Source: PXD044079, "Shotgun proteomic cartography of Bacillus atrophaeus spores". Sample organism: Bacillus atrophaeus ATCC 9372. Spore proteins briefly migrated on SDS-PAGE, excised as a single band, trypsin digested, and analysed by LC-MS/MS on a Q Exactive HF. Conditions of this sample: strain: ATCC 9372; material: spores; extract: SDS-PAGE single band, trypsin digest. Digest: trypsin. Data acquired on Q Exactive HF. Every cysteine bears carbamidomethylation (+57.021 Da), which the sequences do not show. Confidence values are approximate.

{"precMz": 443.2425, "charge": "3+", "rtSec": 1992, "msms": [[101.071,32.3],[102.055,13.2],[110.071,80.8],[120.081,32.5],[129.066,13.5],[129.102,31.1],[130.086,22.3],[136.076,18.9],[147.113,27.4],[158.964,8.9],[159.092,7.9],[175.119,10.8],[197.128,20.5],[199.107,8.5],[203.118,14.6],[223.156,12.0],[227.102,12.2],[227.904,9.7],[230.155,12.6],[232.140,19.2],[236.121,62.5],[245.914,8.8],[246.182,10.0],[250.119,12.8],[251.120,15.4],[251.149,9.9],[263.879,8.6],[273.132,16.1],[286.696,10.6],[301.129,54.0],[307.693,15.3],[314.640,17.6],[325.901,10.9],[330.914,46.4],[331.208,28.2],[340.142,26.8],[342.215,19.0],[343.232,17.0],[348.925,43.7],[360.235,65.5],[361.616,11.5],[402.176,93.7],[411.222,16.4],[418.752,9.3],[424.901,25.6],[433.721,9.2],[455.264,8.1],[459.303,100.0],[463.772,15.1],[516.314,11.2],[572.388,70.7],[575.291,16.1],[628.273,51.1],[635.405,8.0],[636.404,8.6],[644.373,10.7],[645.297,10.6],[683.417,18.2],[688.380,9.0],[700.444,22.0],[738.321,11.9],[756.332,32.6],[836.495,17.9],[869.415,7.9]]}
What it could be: {"HYTPEQLVGRK": 0.99}
Molecular formula: C59H94N18O17
Intensity explained: 59%
Backbone bonds with an ion: 8 of 10
Protein: Methionine--tRNA ligase (metG, A0ABM5M3D2)
Measured neutral mass: 1326.706 Da
Order not fixed by the main ion series: H1-Y2, G9-R10
Annotated peaks: 101.071: Q immonium | 102.055: E immonium | 110.071: H immonium | 129.102: y1-18 | 130.086: y1-17 | 136.076: Y immonium | 147.113: y1 | 199.107: TP internal | 227.102: PE internal | 230.155: y4^2 | 250.119: b4^2 | 273.132: a2 | 286.696: y5^2 | 301.129: b2 | 314.640: b5^2 | 342.215: y6-17^2 | 360.235: y3 | 402.176: b3 | 455.264: y8-17^2 | 459.303: y4 | 463.772: y8^2 | 572.388: y5 | 628.273: b5 | 683.417: y6-17 | 700.444: y6 | 738.321: b6-18 | 756.332: b6 | 869.415: b7